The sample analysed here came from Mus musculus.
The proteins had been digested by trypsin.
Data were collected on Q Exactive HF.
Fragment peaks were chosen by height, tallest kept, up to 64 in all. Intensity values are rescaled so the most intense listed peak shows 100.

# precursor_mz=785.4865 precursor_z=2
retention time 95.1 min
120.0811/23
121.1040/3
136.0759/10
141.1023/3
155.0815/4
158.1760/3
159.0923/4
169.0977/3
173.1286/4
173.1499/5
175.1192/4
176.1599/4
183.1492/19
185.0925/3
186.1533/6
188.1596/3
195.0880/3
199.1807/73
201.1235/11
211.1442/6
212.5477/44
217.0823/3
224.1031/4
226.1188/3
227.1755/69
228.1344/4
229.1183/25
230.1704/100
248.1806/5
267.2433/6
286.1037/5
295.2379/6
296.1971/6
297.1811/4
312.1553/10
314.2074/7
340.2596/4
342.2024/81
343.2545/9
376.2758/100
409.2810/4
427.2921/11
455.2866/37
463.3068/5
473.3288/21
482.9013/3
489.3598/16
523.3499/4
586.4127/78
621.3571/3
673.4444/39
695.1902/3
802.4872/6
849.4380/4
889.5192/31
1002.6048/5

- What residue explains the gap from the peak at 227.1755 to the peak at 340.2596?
  A residue mass of 113.0841, that of leucine or isoleucine (L/I), matches the observed gap of 113.0841.

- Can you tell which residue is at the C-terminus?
  Lysine, written K.

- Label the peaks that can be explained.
  376.2758,y1
489.3598,y2
586.4127,y3
673.4444,y4
802.4872,y5
889.5192,y6
1002.6048,y7
227.1755,b2
340.2596,b3
455.2866,b4
199.1807,a2
427.2921,a4
173.1286,internal IS-CO
183.1492,internal PI-CO
185.0925,internal SP
201.1235,internal IS
211.1442,internal PI
217.0823,internal SE
229.1183,internal LD
296.1971,internal LIS-H2O
314.2074,internal LIS
342.2024,internal ILD
230.1704,cleaved tag

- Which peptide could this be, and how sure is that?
  IILDLISESPIK(tmt)
Match probability: 99%